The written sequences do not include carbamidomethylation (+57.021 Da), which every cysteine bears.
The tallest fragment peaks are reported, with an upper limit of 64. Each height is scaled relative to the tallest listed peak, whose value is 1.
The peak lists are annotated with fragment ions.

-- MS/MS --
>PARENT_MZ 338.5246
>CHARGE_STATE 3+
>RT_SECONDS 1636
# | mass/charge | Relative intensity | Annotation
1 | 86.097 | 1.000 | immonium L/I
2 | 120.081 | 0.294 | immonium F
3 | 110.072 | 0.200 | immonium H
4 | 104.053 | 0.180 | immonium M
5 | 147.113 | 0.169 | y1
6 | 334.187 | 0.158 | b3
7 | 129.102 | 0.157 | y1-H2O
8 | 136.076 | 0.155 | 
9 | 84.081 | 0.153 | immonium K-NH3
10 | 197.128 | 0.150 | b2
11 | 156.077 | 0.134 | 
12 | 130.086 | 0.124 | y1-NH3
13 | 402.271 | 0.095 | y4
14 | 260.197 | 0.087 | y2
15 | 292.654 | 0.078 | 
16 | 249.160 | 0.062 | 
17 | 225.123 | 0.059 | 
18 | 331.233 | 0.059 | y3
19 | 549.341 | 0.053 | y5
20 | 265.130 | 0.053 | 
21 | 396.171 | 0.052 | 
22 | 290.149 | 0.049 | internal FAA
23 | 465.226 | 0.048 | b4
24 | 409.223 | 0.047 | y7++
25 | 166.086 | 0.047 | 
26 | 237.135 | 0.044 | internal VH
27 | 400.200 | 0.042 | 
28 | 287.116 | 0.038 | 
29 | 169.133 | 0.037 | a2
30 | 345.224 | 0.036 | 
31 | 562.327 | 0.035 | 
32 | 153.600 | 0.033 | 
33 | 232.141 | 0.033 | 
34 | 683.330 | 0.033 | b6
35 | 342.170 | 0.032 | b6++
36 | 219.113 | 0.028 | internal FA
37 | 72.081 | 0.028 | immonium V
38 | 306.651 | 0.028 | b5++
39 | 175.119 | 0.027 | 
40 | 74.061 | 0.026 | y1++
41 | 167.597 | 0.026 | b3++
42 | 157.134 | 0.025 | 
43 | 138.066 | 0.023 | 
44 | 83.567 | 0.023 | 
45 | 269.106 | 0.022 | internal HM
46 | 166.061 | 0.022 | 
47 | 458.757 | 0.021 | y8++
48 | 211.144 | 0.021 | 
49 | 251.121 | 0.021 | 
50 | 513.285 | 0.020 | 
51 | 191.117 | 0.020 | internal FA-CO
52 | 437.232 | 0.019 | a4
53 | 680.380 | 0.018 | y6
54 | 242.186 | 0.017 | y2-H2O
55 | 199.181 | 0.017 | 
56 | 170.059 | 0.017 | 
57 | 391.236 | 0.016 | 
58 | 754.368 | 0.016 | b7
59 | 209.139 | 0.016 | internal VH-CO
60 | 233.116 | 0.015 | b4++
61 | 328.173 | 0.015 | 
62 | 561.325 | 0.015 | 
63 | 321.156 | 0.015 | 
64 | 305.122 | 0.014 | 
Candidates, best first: {"PVHMFAALK": "99%"}
Mods: none; Elemental formula: C48H76N12O10S; Calculated monoisotopic mass: 1012.5528 Da; Error: -0.8 ppm; Explained intensity: 75%; Bonds covered: 8 of 8; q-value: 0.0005; Protein match: Uncharacterized protein (PSYICH_LOCUS11165, A0A9P0CZH4); Residues: 51-59; Organism: Psylliodes chrysocephalus; Measured neutral mass: 1012.552 Da; Residues whose order the peaks leave open: none

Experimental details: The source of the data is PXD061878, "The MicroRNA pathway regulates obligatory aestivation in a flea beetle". Species of origin: Psylliodes chrysocephalus. Experimental condition: material: whole body, adult females (pool of 4). Proteins were cut into peptides with trypsin. Acquisition details: instrument Q Exactive, fragmentation HCD.